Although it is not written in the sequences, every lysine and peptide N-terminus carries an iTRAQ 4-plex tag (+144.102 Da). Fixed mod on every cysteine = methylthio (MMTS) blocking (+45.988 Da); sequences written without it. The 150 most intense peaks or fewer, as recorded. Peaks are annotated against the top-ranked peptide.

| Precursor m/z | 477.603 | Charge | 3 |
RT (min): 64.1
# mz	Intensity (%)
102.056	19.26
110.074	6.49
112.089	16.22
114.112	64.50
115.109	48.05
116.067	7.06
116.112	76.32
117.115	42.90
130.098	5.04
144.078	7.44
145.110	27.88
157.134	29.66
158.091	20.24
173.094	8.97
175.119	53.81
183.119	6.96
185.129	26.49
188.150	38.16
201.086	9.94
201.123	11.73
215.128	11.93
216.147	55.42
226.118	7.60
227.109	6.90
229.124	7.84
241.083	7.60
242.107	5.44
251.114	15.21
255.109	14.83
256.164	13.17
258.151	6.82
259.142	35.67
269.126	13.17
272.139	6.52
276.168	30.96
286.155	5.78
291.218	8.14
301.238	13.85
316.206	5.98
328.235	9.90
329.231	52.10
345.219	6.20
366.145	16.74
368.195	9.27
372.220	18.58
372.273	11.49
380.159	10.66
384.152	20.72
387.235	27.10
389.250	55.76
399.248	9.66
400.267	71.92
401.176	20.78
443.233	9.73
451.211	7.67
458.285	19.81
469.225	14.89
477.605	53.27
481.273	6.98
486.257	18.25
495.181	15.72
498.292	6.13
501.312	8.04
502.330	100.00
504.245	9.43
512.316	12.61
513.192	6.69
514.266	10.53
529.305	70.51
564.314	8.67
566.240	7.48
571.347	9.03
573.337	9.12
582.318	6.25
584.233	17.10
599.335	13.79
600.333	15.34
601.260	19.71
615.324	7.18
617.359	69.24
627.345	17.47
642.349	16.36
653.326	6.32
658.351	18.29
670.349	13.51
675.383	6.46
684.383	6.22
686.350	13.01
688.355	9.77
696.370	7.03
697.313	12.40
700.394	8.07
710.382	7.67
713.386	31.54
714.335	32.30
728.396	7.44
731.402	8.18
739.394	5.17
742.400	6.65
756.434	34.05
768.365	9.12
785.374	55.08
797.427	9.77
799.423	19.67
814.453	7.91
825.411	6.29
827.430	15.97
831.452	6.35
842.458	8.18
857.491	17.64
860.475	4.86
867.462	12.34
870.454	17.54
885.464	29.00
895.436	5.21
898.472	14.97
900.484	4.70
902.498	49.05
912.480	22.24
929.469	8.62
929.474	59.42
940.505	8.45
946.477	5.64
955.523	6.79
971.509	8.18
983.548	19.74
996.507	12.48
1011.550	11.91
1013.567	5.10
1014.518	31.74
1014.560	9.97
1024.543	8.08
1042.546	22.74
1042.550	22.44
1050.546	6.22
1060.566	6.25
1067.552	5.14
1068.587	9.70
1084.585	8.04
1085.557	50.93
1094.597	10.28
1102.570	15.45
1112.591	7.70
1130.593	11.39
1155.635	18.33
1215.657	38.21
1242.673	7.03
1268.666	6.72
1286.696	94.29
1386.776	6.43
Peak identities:
175.12 y1
276.17 y2
389.25 y3
502.33 y4
617.36 y5
387.24 y6^2
902.50 y7
1102.57 y9
368.20 y9^3
1215.66 y10
216.15 b1
329.23 b2
400.27 b3
529.31 b4
658.35 b5
814.45 b6
929.47 b7
1042.55 b8
1155.64 b9
158.09 y1-17
258.15 y2-18
259.14 y2-17
372.22 y3-17
600.33 y5-17
756.43 y6-17
885.46 y7-17
443.23 y7-17^2
1014.52 y8-17
1084.59 y9-18
1085.56 y9-17
599.34 y10-18^2
797.43 b6-17
1024.54 b8-18
188.15 a1
301.24 a2
372.27 a3
501.31 a4
1014.56 a8
477.61 precursor^3
157.13 int LA-28
185.13 int LA
201.09 int AE
401.18 int ERD
102.06 imm E
145.11 intact tag
114.11 tag reporter
115.11 tag reporter
116.11 tag reporter
117.12 tag reporter
Rank 1: ALAEERDILTR
Assignment confidence: secure
Modified residues: only the fixed ones | Chemical formula: C58[13C]3H107N18[15N]O20 | Calculated monoisotopic mass: 1429.8011 Da | Bonds covered: 10 of 10

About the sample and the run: Organism(s): Acidithiobacillus ferrooxidans ATCC 53993. The proteins had been digested by trypsin. The instrument in this experiment was TripleTOF 5600.